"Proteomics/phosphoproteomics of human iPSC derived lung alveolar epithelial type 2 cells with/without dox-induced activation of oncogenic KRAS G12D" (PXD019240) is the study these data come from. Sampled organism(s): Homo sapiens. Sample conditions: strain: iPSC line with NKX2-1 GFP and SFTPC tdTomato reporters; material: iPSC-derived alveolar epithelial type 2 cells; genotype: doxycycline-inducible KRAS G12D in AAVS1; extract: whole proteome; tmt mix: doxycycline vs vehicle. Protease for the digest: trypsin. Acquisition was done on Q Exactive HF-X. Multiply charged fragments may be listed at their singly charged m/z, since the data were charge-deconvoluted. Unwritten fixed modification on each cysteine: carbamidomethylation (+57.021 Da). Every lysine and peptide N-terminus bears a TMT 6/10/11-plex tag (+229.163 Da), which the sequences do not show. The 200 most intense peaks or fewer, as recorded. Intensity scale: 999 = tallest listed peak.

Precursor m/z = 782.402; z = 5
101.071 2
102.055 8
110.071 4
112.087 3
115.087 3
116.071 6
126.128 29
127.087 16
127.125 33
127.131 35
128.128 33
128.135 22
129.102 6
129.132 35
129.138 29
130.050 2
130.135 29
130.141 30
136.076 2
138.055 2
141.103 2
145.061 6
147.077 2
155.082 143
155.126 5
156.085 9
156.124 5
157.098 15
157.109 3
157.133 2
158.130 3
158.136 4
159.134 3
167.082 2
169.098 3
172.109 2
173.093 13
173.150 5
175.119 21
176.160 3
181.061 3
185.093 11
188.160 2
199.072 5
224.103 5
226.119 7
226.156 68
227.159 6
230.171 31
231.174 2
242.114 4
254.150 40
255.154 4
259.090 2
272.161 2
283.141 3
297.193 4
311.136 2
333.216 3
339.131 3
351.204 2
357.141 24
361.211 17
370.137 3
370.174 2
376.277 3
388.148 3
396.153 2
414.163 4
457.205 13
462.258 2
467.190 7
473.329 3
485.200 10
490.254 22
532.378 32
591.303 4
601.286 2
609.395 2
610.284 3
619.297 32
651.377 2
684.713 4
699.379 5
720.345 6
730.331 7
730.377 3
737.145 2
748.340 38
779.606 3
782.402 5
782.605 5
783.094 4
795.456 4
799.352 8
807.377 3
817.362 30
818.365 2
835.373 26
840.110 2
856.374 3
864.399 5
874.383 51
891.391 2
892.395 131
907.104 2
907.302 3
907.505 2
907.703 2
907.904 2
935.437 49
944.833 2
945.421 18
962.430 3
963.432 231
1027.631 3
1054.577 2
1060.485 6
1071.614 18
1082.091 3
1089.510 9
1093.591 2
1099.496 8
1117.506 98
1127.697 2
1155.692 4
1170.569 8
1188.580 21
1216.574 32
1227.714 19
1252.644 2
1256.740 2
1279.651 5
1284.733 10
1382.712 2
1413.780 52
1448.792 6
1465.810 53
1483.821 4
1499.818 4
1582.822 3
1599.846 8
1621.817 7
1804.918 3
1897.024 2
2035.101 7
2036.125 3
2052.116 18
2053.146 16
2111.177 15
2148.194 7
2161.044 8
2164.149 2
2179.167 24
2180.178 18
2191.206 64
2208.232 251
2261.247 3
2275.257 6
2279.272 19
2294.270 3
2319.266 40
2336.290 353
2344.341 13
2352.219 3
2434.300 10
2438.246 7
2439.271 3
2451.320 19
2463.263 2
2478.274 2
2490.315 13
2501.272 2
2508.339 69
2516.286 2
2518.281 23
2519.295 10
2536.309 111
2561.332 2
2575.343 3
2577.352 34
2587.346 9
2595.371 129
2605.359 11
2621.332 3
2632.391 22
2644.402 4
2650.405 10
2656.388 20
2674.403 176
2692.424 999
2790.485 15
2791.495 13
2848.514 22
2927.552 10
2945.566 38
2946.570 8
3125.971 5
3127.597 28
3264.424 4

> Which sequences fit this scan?
MEEESGAPGVPSGN(deam)GAPGPKGEGERPAQNEKR - 0.99

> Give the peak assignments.
175.119: y1; 532.378: y2; 1071.614: y7; 1227.714: y8; 1413.780: y10; 1599.846: y12; 2111.177: y15; 2208.232: y16; 2279.272: y17; 2336.290: y18; 2451.320: y19; 2508.339: y20; 2595.371: y21; 2692.424: y22; 2848.514: y24; 2945.566: y25; 361.211: b1; 490.254: b2; 619.297: b3; 748.340: b4; 835.373: b5; 892.395: b6; 963.432: b7; 1060.485: b8; 1117.506: b9; 1216.574: b10; 157.109: y1-H2O; 1054.577: y7-NH3; 1582.822: y12-NH3; 2191.206: y16-NH3; 2261.247: y17-H2O; 2319.266: y18-NH3; 2434.300: y19-NH3; 2490.315: y20-H2O; 2577.352: y21-H2O; 2674.403: y22-H2O; 2927.552: y25-H2O; 601.286: b3-H2O; 730.331: b4-H2O; 817.362: b5-H2O; 874.383: b6-H2O; 945.421: b7-H2O; 1099.496: b9-H2O; 333.216: a1; 462.258: a2; 591.303: a3; 720.345: a4; 807.377: a5; 864.399: a6; 935.437: a7; 1089.510: a9; 1188.580: a10; 782.402: precursor^5; 127.087: internal PG-CO; 129.102: internal GV-CO; 141.103: internal AP-CO; 145.061: internal SG; 155.082: internal PG; 157.098: internal GV; 167.082: internal PS-H2O; 169.098: internal AP; 185.093: internal PS; 224.103: internal PSG-H2O; 226.119: internal GAP; 242.114: internal PSG; 254.150: internal PGV; 283.141: internal GAPG; 351.204: internal PGVP; 357.141: internal PSGN(deam); 414.163: internal PSGN(deam)G; 485.200: internal PSGN(deam)GA; 609.395: internal PGPK; 795.456: internal PGPKGE; 101.071: imm(Q); 102.055: imm(E); 112.087: imm(R-NH3); 230.171: intact tag; 126.128: reporter; 127.125: reporter; 127.131: reporter; 128.128: reporter; 128.135: reporter; 129.132: reporter; 129.138: reporter; 130.135: reporter; 130.141: reporter; 156.085: internal PG isotope; 231.174: intact tag isotope; 255.154: internal PGV isotope; 782.605: precursor^5 isotope; 818.365: b5-H2O isotope; 2946.570: y25 isotope

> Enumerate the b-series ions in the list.
b1, b2, b3, b4, b5, b6, b7, b8, b9 and b10.

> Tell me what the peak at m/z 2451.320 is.
mz=2451.320; ion=y19; description=the last 19 residues (NGAPGPKGEGERPAQNEKR), charge 1+

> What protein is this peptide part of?
Heterogeneous nuclear ribonucleoprotein M (HNRNPM, P52272), residues 18 to 49.